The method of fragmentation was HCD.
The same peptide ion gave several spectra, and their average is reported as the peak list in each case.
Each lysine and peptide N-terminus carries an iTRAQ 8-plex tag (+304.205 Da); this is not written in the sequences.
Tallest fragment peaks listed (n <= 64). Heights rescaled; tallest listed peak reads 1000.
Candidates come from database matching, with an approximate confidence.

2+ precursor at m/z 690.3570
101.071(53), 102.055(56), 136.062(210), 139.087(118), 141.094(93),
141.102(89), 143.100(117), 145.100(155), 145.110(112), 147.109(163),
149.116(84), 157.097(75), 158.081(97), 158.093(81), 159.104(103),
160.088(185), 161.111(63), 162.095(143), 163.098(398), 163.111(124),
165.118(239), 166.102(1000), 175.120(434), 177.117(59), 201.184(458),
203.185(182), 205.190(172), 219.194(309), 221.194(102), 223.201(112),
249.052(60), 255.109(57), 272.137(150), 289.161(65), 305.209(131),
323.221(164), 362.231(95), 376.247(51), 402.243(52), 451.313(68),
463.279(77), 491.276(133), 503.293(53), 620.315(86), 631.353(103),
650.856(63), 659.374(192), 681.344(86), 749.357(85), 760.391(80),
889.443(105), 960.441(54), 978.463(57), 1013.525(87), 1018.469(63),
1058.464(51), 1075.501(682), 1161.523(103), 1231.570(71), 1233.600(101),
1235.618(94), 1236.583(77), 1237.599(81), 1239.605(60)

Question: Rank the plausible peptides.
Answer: GEEEQTLNR, probability 0.99

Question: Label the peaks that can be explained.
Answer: y1 = 175.120; y2 = 289.161; y3 = 402.243; y4 = 503.293; y5 = 631.353; y6 = 760.391; y7 = 889.443; y8 = 1018.469; b1 = 362.231; b2 = 491.276; b3 = 620.315; b4 = 749.357; b6 = 978.463; y1-NH3 = 158.093; y2-NH3 = 272.137; b6-H2O = 960.441; a2 = 463.279; prec-H2O++ = 681.344; immonium Q = 101.071; immonium E = 102.055; intact tag = 305.209